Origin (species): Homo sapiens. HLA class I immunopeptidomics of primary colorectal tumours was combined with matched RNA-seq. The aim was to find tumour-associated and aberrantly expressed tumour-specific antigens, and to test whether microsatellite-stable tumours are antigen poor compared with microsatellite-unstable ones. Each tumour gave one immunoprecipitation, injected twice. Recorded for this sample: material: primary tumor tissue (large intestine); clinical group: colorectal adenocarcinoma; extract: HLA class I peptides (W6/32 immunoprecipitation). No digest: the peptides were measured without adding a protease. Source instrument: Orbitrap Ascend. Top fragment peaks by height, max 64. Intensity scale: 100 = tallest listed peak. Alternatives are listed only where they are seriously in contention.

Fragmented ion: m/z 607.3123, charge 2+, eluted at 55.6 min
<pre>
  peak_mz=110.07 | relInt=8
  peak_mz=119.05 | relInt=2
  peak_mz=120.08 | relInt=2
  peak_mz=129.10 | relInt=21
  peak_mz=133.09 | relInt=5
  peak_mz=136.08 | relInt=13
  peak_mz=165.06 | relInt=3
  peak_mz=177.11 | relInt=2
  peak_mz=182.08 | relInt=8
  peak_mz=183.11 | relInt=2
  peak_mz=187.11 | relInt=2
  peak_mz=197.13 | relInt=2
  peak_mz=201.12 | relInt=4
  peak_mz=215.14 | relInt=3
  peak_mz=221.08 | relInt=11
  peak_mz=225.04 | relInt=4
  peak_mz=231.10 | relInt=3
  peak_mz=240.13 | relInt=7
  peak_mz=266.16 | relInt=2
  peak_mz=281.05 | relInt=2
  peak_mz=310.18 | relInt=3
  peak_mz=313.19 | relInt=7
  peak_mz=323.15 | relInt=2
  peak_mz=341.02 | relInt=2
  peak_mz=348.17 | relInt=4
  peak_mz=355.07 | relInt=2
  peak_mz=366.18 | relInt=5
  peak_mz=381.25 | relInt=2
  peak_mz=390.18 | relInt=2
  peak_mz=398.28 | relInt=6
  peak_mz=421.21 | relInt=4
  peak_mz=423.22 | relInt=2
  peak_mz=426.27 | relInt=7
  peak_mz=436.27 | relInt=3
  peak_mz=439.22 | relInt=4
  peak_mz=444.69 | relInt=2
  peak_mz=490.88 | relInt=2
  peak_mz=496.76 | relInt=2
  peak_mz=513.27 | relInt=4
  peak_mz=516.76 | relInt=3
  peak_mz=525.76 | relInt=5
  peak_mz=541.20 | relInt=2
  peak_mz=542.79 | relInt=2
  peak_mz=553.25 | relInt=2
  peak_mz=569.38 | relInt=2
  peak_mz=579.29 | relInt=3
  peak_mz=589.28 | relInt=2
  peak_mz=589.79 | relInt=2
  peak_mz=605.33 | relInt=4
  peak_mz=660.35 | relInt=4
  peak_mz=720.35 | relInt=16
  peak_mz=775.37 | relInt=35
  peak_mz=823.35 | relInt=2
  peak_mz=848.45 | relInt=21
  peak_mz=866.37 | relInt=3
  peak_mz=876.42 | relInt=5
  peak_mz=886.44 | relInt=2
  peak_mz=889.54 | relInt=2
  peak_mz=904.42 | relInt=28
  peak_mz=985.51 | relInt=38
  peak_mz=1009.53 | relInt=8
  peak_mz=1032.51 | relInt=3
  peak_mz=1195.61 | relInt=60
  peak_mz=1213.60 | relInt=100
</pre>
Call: EVHKDMIRW
Conf.: very strong, 99%
Elemental formula: C54H84N16O14S; Explained intensity: 21%; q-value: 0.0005; Protein match: E3 ubiquitin-protein ligase UBR2 (UBR2, Q8IWV8); Residues: 983-991; Protein's organism: Homo sapiens; Neutral mass: 1212.610 Da
Peak assignments: imm(H) (110.07); a2 (201.12); b3-H2O (348.17); b3 (366.18); y8^2 (542.79); y4 (605.33); y5 (720.35); y6 (848.45); y7 (985.51); b8 (1009.53)
Apparently also in the isolation window: NERLFDEKY [z=2] - y1 (182.08); y2 (310.18); y3 (439.22); b5 (660.35); b6 (775.37); b7 (904.42); b8 (1032.51)